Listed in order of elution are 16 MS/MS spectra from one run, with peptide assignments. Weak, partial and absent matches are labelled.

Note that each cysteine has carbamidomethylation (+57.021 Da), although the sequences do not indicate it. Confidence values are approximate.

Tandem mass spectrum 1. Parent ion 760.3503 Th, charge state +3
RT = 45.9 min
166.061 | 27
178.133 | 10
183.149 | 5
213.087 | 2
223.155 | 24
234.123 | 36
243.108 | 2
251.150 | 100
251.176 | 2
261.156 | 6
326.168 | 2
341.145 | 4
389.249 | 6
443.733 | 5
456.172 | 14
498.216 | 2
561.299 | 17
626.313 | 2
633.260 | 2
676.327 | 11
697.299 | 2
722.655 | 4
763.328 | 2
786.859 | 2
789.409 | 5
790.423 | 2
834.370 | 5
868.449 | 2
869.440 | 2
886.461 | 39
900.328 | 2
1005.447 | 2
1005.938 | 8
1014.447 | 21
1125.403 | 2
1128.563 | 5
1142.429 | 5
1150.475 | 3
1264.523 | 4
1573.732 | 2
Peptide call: LHPDQDGANSDNQPIDGDKNK at M+1
Posterior probability: 99%
Elemental formula: C92H144N30O38
Calculated mass: 2277.0258 Da
Bonds covered: 11 of 20
Protein match: PDZ domain-containing protein (TRIADDRAFT_13274, B3RY40)
Stretches of unproven order: L1-H2, P3-D6, G7-A8, N9-D11, G17-D18, N20-K21
Annotated peaks:
ion	m/z
int(PD)	213.087
a2	223.155
int(NQ)	243.108
b2	251.150
y2	261.156
int(PID)	326.168
int(PDQ)	341.145
y3	389.249
y8^2+	443.733
int(PDQD)	456.172
int(PIDGD)	498.216
y5	561.299
int(PIDGDK)	626.313
y6	676.327
y15^2+	786.859
y7	789.409
b8	834.370
y8-H2O	868.449
y8-NH3	869.440
y8	886.461
y19-H2O^2+	1005.447
y19-NH3^2+	1005.938
y19^2+	1014.447
y10	1128.563
b11	1150.475
b12	1264.523

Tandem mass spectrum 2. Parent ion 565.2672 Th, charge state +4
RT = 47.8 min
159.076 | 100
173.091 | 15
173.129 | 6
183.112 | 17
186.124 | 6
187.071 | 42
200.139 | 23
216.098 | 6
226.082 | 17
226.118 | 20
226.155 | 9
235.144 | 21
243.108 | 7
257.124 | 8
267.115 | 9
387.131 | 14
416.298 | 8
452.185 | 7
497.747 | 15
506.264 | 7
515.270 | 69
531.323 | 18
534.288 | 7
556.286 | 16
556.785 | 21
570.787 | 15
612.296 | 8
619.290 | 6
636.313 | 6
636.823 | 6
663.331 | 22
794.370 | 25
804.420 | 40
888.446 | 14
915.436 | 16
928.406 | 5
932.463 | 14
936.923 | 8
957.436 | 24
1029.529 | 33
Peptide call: DAAKPECSQNQPQGTDDRLK
Posterior probability: 90%
Elemental formula: C90H148N30O36S
Calculated mass: 2257.0393 Da
Error: +0.2 ppm
Bonds covered: 9 of 19
Protein match: Xaa-Pro aminopeptidase 1 (TRIADDRAFT_64367, B3SBN7)
Stretches of unproven order: D1-A2, A3-K4, P5-E6, C7-Q9, N10-Q11, G14-D16, R18-K20
Annotated peaks:
ion	m/z
a2	159.076
b2	187.071
y3-NH3^2+	200.139
int(SQ)	216.098
int(QP)	226.118
int(KP)	226.155
int(QN)	243.108
int(PEC)	387.131
y3	416.298
y9-H2O^2+	506.264
y9^2+	515.270
y4	531.323
y10-NH3^2+	570.787
b6	612.296
y11^2+	636.313
y7	804.420
y8-NH3	915.436
y16-NH3^2+	928.406
y8	932.463
y16^2+	936.923
y9	1029.529

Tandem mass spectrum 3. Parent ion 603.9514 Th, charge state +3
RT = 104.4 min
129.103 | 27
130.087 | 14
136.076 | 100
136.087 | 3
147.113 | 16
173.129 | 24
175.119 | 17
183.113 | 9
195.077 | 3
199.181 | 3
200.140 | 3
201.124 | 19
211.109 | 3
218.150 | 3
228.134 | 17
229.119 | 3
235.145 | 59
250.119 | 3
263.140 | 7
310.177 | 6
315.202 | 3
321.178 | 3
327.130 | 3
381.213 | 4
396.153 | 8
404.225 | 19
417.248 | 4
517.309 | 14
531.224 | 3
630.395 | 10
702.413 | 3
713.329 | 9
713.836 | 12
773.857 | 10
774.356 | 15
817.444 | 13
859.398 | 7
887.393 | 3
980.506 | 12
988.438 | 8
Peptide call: YVSLDDKESNYNAYK at M+1
Posterior probability: 90%
Elemental formula: C80H117N19O29
Calculated mass: 1807.8265 Da
Bonds covered: 6 of 14
Protein match: 6-phosphogluconolactonase (TRIADDRAFT_23609, B3RVC2)
Stretches of unproven order: Y1-V2, S3-K7, S9-N12
Annotated peaks:
ion	m/z
y1-H2O	129.103
y1-NH3	130.087
Y immonium	136.076
y1	147.113
int(SL-CO)	173.129
int(SL-H2O)	183.113
int(SL)	201.124
int(LD)	229.119
a2	235.145
b2	263.140
y2	310.177
y3	381.213
y13^2+	773.857
y13^2+ 13C	774.356
y7	859.398
y8	988.438

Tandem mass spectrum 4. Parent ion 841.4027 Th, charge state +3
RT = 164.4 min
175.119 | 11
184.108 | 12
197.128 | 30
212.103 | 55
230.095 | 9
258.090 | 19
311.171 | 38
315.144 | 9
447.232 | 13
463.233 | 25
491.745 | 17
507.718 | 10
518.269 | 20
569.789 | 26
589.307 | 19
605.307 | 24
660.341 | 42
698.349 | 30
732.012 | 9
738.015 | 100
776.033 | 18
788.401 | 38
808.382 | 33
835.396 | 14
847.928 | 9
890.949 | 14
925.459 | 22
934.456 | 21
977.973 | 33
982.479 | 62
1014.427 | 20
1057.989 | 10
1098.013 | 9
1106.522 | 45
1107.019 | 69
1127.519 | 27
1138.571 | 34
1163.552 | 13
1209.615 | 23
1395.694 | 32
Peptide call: VPNPCSSSNAIWAGVGHQAAAGSGAR
Posterior probability: 75%
Annotated peaks:
ion	m/z
y1	175.119
int(PN-CO)	184.108
b2	197.128
int(PN)	212.103
int(PC-CO)	230.095
int(PC)	258.090
b3	311.171
int(WAG)	315.144
y5	447.232
y10^2+	463.233
y11^2+	491.745
y6	518.269
y13^2+	569.789
y7	589.307
y14^2+	605.307
y8	660.341
y15^2+	698.349
y23^3+	738.015
y24^3+	776.033
y9	788.401
y25^3+	808.382
precursor-H2O^3+	835.396
y19^2+	890.949
y10	925.459
y20^2+	934.456
y21^2+	977.973
y11	982.479
b10	1014.427
y22^2+	1057.989
y23-NH3^2+	1098.013
y23^2+	1106.522
y23^2+ 13C	1107.019
b11	1127.519
y13	1138.571
y24^2+	1163.552
y14	1209.615
y15	1395.694

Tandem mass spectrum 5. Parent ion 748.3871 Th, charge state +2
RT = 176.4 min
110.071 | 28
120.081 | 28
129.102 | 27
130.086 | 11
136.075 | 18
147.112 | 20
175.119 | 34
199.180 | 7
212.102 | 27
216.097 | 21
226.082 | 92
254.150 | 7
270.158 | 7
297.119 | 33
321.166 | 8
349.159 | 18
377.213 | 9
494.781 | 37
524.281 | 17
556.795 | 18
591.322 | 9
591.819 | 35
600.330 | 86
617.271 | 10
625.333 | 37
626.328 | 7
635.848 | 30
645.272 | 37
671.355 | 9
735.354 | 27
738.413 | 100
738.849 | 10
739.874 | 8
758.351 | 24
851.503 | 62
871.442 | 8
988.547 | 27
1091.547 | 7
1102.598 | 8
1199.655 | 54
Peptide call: GN[-17.0265]AAPNHIITFTTR
Posterior probability: 75%
Annotated peaks:
ion	m/z
H immonium	110.071
F immonium	120.081
y1	175.119
int(PN)	212.102
b3	226.082
b4	297.119
int(PNH)	349.159
y3	377.213
y8^2+	494.781
y4	524.281
y10-H2O^2+	591.322
y10-NH3^2+	591.819
y10^2+	600.330
y5	625.333
y11^2+	635.848
b7	645.272
y6	738.413
precursor-NH3^2+	739.874
b8	758.351
y7	851.503
b9	871.442
y8	988.547
y9	1102.598
y10	1199.655

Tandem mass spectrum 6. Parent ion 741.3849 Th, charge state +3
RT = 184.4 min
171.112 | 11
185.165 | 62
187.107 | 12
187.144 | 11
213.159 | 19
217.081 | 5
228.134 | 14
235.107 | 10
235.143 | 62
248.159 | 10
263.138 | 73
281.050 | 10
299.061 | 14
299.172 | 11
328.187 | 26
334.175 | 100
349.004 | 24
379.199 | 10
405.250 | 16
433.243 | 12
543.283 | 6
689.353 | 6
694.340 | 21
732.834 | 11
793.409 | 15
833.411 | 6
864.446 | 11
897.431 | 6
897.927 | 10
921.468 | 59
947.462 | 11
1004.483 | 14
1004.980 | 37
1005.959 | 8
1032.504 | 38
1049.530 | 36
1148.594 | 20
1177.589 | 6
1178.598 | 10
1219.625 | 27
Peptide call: IVDVETGESLGTGKDGELCIK at M+2
Posterior probability: 65%
Annotated peaks:
ion	m/z
a2	185.165
b2	213.159
b3	328.187
y13^2+	689.353
y17^2+	897.431
y17^2+ 13C	897.927
y19^2+	1004.483
y19^2+ 13C	1004.980
y11	1177.589
y11 13C	1178.598

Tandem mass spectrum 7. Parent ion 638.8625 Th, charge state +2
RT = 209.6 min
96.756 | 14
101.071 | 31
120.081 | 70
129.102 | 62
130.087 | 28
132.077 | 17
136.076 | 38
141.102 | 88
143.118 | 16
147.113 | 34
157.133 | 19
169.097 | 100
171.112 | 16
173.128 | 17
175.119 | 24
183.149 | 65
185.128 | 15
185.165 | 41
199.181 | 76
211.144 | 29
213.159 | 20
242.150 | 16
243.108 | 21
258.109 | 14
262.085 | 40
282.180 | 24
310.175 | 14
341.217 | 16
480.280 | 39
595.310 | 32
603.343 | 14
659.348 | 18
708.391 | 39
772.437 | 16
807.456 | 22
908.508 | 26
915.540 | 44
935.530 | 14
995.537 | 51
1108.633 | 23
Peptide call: APLSTVLN[+0.9840]GLYK
Posterior probability: 99%
Elemental formula: C59H97N13O18
Calculated mass: 1275.7075 Da
Error: +2.3 ppm
Bonds covered: 10 of 11
Protein match: Aminopeptidase (TRIADDRAFT_35766, B3RU54)
Stretches of unproven order: G9-L10
Annotated peaks:
ion	m/z
y1-H2O	129.102
y1-NH3	130.087
Y immonium	136.076
a2	141.102
int(GL-CO)	143.118
y1	147.113
b2	169.097
int(GL)	171.112
int(PL-CO)	183.149
int(VL-CO)	185.165
int(PL)	211.144
int(VL)	213.159
b3	282.180
y2	310.175
y4	480.280
y5	595.310
y11^2+	603.343
y6	708.391
y7	807.456
y8	908.508
y9	995.537
y10	1108.633

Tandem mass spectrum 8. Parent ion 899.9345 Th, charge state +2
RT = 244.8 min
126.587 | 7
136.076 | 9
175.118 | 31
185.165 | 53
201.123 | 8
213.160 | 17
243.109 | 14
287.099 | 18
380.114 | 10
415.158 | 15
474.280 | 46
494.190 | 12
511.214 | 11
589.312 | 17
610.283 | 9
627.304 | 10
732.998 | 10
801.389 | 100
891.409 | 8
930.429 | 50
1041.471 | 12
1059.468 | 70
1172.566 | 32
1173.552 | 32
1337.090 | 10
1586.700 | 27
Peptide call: IVN[+0.9840]GNQIEEPDDWLR
Posterior probability: 80%
Other possibilities: IVNGN[+0.9840]QIEEPDDWLR [5%]
Protein match: Alpha-1,4 glucan phosphorylase (TRIADDRAFT_30133, B3S6D1)
Annotated peaks under the best match:
ion	m/z
y1	175.118
a2	185.165
b2	213.160
int(NQ)	243.109
int(N[+0.9840]GN)	287.099
int(N[+0.9840]GNQ)	415.158
y3	474.280
y4	589.312
b6-NH3	610.283
b6	627.304
y6	801.389
precursor-NH3^2+	891.409
y7	930.429
y8-H2O	1041.471
y8	1059.468
y9	1172.566
y13	1586.700

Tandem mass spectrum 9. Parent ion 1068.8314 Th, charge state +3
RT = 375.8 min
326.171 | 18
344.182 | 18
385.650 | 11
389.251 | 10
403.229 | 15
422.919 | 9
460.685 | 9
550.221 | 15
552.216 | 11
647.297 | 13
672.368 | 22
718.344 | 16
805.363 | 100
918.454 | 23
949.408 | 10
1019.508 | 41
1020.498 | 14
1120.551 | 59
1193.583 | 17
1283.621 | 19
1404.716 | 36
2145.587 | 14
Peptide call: ITEICENLKDFGAADNEYTTISAEDIDR at M+1
Posterior probability: 85%
Elemental formula: C135H211N35O53S
Calculated mass: 3202.4612 Da
Bonds covered: 9 of 27
Protein match: Alpha-actinin (TRIADDRAFT_37811, B3S0V2)
Stretches of unproven order: I1-E3, I4-E17, E24-D25, I26-R28
Annotated peaks:
ion	m/z
b3-H2O	326.171
b3	344.182
y3	403.229
y5	647.297
y6	718.344
y7	805.363
y8	918.454
y9	1019.508
y10	1120.551
y11	1283.621

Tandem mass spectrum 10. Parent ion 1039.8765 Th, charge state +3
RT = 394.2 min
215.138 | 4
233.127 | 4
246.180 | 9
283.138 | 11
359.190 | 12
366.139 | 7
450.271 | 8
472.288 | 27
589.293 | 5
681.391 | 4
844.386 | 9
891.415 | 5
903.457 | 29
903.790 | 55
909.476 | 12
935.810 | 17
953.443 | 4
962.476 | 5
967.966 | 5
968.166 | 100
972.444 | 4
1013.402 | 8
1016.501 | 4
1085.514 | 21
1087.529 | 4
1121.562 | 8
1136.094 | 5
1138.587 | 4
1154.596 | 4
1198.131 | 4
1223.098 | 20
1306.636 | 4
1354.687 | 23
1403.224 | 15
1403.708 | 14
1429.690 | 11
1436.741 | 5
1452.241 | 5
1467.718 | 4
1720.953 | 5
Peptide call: ITPPPPENPDQLPGQVGNKTECALLGFVK at M+1
Posterior probability: 90%
Elemental formula: C139H222N36O43S
Calculated mass: 3115.6012 Da
Bonds covered: 8 of 28
Protein match: Calcium-transporting ATPase (TRIADDRAFT_25320, B3RY00)
Stretches of unproven order: I1-T2, P5-N8, P9-L12, P13-V16, G17-L25, G26-F27, V28-K29
Annotated peaks:
ion	m/z
b2	215.138
y2	246.180
y4	450.271
y17^2+	909.476
y26^3+	935.810
y27^3+	968.166
y21^2+	1136.094
y25^2+	1354.687
y26^2+	1403.224
y13	1436.741

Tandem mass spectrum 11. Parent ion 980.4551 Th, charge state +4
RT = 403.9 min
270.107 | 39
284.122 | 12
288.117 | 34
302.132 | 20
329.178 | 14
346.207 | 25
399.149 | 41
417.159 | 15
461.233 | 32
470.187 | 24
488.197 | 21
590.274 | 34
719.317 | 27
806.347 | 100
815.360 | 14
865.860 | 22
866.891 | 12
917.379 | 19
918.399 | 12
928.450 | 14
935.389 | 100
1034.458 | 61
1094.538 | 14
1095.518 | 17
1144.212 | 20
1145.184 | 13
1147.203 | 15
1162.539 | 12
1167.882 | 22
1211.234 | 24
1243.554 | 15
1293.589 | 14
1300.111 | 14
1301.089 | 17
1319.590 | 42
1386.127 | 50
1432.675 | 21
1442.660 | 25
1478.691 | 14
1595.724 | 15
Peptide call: DATEAFNDVGHSTDAQALLTQHYIGDIVESEEDQAK at M+1
Posterior probability: 90%
Elemental formula: C166H253N45O65
Calculated mass: 3916.7875 Da
Bonds covered: 16 of 35
Protein match: Cytochrome b5 (TRIADDRAFT_37088, B3RJI2)
Stretches of unproven order: D1-T3, F6-A17, L18-Q21, G25-D26, Q34-K36
Annotated peaks:
ion	m/z
b3-H2O	270.107
int(ATE-H2O)	284.122
b3	288.117
int(ATE)	302.132
y3-NH3	329.178
y3	346.207
b4-H2O	399.149
b4	417.159
y4	461.233
b5-H2O	470.187
b5	488.197
y5	590.274
y6	719.317
y7	806.347
b17^2+	865.860
y15^2+	866.891
y8-H2O	917.379
y8	935.389
y9	1034.458
y19^2+	1094.538
y31^3+	1144.212
y32^3+	1167.882
b23^2+	1243.554
b24^2+	1300.111
y12	1319.590
b26^2+	1386.127
y13	1432.675
b27^2+	1442.660
y14	1595.724

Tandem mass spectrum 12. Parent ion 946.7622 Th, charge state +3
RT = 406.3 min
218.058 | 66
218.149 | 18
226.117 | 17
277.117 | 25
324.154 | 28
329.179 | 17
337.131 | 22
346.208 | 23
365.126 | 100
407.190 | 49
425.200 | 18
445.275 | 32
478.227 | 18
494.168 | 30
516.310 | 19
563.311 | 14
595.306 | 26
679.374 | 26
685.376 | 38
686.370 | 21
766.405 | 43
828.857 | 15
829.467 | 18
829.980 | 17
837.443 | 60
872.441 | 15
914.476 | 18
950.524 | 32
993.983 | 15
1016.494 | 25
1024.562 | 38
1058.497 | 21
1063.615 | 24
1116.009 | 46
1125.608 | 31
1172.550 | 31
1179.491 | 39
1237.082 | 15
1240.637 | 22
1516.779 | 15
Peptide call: CGFELDECYFYLDTPNKPNWIR at M+1
Posterior probability: 99%
Elemental formula: C129H181N31O38S2
Calculated mass: 2836.2625 Da
Bonds covered: 11 of 21
Protein match: MAM domain-containing protein (TRIADDRAFT_64188, B3S5U0)
Stretches of unproven order: C1-G2, C8-F10, Y11-L12, P15-K17, P18-R22
Annotated peaks:
ion	m/z
b2	218.058
int(FE)	277.117
a3	337.131
b3	365.126
b4	494.168
y9^2+	563.311
y5	685.376
y15^2+	993.983
y8	1024.562
y16^2+	1058.497
y17^2+	1116.009
y9	1125.608
y18^2+	1172.550
y19^2+	1237.082
y10	1240.637
y12	1516.779

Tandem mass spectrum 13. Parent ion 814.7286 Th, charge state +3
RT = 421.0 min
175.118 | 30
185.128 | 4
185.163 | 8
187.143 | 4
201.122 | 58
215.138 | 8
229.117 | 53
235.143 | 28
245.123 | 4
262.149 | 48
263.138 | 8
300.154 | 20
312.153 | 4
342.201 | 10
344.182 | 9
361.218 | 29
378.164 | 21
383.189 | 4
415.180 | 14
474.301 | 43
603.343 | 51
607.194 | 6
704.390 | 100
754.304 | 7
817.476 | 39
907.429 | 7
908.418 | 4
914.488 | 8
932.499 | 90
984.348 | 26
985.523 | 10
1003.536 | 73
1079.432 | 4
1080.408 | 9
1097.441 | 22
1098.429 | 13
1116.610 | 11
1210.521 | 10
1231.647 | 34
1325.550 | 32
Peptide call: VYDFNDDDLIDIADLTELVSR at M+1
Posterior probability: 99%
Elemental formula: C107H165N25O40
Calculated mass: 2440.1646 Da
Bonds covered: 16 of 20
Protein match: EF-hand domain-containing protein (TRIADDRAFT_58279, B3S1G2)
Stretches of unproven order: V1-Y2, F4-D6
Annotated peaks:
ion	m/z
y1	175.118
int(IA)	185.128
int(LT-CO)	187.143
int(DL-CO)	201.122
int(LT)	215.138
int(DL)	229.117
a2	235.143
y2-NH3	245.123
y2	262.149
b2	263.138
int(DIA)	300.154
int(DLI)	342.201
y6-NH3^2+	344.182
y3	361.218
b3	378.164
int(DIAD)	415.180
y4	474.301
y5	603.343
y6	704.390
b6	754.304
y7	817.476
y8-H2O	914.488
y8	932.499
b8	984.348
y9-H2O	985.523
y9	1003.536
b9-H2O	1079.432
b9-NH3	1080.408
b9	1097.441
y10	1116.610
b10	1210.521
y11	1231.647
b11	1325.550

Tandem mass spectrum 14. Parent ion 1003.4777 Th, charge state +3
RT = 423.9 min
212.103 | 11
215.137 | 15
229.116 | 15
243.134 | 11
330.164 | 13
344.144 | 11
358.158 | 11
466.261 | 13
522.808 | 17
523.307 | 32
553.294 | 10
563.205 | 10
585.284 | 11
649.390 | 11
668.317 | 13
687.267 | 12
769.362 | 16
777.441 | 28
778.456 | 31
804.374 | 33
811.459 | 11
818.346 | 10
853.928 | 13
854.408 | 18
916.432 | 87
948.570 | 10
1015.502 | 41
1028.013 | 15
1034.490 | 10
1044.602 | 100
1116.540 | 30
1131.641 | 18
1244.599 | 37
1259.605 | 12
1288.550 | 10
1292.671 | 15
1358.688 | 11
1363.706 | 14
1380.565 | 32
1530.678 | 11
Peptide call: DLDMFEAEPETKEIIQTVFTTMFNR at M+3
Posterior probability: 90%
Elemental formula: C133H205N31O44S2
Calculated mass: 3004.4198 Da
Bonds covered: 9 of 24
Protein match: Retinol dehydrogenase 8 (TRIADDRAFT_63470, B3RJC7)
Stretches of unproven order: D1-L2, M4-E8, P9-I15, T21-R25
Annotated peaks:
ion	m/z
b2	229.116
b3	344.144
int(PETKE)	585.284
y5	668.317
y6	769.362
y7	916.432
y8	1015.502
y17^2+	1028.013
y9	1116.540
y10	1244.599

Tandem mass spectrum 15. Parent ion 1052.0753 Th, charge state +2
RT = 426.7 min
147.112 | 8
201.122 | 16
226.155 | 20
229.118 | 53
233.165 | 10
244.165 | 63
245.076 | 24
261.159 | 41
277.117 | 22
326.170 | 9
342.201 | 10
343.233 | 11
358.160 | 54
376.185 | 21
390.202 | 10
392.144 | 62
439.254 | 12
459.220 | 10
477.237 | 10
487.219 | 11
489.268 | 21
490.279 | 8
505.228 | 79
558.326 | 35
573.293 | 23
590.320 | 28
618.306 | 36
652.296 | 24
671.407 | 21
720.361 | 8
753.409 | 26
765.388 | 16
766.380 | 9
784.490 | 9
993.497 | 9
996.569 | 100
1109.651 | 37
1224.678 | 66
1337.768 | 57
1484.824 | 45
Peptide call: LDEFLFLDLPDIISQVPK at M+1
Posterior probability: 99%
Elemental formula: C100H156N20O29
Calculated mass: 2101.1347 Da
Bonds covered: 14 of 17
Protein match: EF-hand domain-containing protein (TRIADDRAFT_26061, B3RY45)
Stretches of unproven order: L1-D2, P10-D11, S14-Q15
Annotated peaks:
ion	m/z
y1	147.112
a2	201.122
y2-H2O	226.155
b2	229.118
int(FL-CO)	233.165
y2	244.165
int(DE)	245.076
int(FL)	261.159
int(EF)	277.117
int(DLP)	326.170
int(LDL)	342.201
y3	343.233
b3	358.160
int(FLD)	376.185
int(EFL)	390.202
int(DEF)	392.144
int(LDLP)	439.254
a4	477.237
b4-H2O	487.219
int(LFLD)	489.268
y9-NH3^2+	490.279
b4	505.228
y5	558.326
a5	590.320
b5	618.306
y6	671.407
y7	784.490
b8	993.497
y9	996.569
y10	1109.651
y11	1224.678
y12	1337.768
y13	1484.824

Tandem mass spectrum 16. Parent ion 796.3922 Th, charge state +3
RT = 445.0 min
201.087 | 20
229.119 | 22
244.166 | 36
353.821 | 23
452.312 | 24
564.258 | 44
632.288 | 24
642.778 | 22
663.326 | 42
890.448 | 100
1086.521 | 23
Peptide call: YIECYIAEQNLVGVAVGCATR at M+1
Posterior probability: 60%
Annotated peaks:
ion	m/z
int(AE)	201.087
y5	564.258
y6	663.326
y9	890.448

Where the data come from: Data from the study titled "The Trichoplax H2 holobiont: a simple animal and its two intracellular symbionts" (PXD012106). Derived from Trichoplax sp. H2. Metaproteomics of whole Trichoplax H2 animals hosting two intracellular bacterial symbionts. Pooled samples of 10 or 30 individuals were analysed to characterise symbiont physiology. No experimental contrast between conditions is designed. Sample conditions: material: whole animals. The protein sample was treated with trypsin for digestion. Fragmentation was carried out by HCD, with Q Exactive as the instrument.